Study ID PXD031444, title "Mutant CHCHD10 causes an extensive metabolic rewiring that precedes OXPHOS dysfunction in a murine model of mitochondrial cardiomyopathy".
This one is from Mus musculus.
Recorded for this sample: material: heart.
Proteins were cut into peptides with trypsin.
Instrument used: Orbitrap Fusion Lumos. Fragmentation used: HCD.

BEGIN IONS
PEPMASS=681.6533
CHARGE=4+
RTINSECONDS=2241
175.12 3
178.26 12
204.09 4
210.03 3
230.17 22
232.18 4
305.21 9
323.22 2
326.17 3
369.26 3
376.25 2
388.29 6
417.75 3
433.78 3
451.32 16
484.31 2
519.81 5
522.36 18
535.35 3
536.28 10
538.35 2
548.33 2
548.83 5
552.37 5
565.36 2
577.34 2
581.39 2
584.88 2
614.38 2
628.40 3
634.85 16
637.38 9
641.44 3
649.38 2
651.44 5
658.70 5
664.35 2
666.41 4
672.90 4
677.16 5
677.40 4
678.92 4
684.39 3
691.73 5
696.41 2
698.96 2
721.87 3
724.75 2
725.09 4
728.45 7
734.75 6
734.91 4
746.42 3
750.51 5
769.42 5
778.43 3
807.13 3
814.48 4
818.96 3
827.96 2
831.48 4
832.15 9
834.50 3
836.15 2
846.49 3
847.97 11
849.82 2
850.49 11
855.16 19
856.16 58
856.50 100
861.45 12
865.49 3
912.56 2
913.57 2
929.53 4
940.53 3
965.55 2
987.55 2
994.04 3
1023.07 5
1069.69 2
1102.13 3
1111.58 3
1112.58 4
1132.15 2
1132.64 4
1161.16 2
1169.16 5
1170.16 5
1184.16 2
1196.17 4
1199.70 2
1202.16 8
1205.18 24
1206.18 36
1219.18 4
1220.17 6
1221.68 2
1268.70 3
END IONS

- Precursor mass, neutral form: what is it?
  It is 2722.584 Da, since (m/z − 1.00728) × 4 gives that value.

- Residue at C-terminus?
  K (lysine).

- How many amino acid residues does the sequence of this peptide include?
  The peptide has 14 residues.

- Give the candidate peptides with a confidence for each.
  (tmtpro)-K(tmtpro)ETEGDVTSVK(tmtpro)DAK(tmtpro)
Certainty: 99%

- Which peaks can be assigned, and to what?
  whole tag 305.21
b1(2+) 369.26
b2(2+) 433.78
y1 451.32
b3(2+) 484.31
y2 522.36
y4(2+) 535.35
b4(2+) 548.83
b5(2+) 577.34
y5(2+) 584.88
y6(2+) 628.40
b6(2+) 634.85
y3 637.38
parent-H2O(4+) 677.16
parent-NH3(4+) 677.40
y7(2+) 678.92
b7(2+) 684.39
b11(3+) 696.41
y8(2+) 728.45
b12(3+) 734.75
b8(2+) 734.91
b9-H2O(2+) 769.42
b9(2+) 778.43
y10(2+) 814.48
b10-H2O(2+) 818.96
b10(2+) 827.96
y12(2+) 929.53
y13(2+) 994.04
y4 1069.69
b6 1268.70

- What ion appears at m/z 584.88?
  Peak at m/z 584.88, assigned y5(2+): the last 5 residues (VKDAK), charge 2+.

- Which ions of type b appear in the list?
  b1, b2, b3, b4, b5, b6, b7, b8, b9, b10, b11 and b12.

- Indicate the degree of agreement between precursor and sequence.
  The calculated m/z equals 681.6538; accordingly, the error equals -0.7 ppm.

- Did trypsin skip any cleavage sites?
  Cleavage did not occur after K1 and K11; the total is 2.